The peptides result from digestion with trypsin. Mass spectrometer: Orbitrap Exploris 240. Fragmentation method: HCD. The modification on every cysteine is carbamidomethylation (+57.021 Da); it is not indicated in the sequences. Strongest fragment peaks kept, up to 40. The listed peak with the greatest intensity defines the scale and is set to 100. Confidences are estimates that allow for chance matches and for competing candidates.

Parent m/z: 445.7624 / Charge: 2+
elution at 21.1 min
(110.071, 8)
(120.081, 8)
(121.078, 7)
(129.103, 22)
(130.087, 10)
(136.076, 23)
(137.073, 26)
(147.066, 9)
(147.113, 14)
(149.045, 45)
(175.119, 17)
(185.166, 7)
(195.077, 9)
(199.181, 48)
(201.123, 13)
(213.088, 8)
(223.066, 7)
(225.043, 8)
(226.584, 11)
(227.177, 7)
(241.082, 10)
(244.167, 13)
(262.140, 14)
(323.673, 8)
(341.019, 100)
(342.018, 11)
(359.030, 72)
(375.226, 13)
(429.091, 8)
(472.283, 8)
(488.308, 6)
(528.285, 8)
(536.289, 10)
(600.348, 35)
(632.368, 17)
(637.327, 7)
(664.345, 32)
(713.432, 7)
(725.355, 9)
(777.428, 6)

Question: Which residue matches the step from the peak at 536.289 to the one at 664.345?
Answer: Measured gap 128.056 versus residue mass 128.059: a match to glutamine (Q).

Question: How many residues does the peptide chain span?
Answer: It has 7 residues.

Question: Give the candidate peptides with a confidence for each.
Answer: IIQTIM(ox)R
Chance of being right: 98%

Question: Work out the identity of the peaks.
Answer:
199.181: a2
600.348: y5-64
664.345: y5
175.119: y1
536.289: y4
323.673: y5-18(2+)
227.177: b2
713.432: y6-64
777.428: y6

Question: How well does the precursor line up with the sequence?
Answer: The error is +5.3 ppm relative to the theoretical m/z of 445.7600.